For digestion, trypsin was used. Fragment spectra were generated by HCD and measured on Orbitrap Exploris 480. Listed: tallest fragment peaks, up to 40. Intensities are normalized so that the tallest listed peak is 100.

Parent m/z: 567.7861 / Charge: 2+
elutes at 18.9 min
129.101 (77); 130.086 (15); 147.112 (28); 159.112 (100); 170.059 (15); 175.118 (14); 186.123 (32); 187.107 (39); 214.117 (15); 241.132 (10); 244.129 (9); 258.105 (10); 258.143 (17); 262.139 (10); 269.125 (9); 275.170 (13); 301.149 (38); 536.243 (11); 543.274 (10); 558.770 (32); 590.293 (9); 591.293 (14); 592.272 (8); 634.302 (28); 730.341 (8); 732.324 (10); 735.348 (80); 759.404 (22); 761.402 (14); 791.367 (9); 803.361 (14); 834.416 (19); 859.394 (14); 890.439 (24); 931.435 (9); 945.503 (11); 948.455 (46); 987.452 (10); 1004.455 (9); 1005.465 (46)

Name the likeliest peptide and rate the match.
  SVNVTGSDIDK | 99%

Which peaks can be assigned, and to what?
y1-H2O (129.10) | y1-NH3 (130.09) | y1 (147.11) | a2 (159.11) | internal VN-CO (186.12) | b2 (187.11) | internal VN (214.12) | y2-H2O (244.13) | internal VTG (258.14) | y2 (262.14) | b3 (301.15) | y6 (634.30) | y7 (735.35) | y8 (834.42) | y9-NH3 (931.44) | y9 (948.46)

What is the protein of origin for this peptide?
FACT complex subunit SSRP1-A (hmg-4, P41848), residues 39 to 49.

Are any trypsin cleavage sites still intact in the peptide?
No missed cleavages.

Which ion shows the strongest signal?
m/z 159.112: a2, the first 2 residues (SV), charge 1+, minus CO.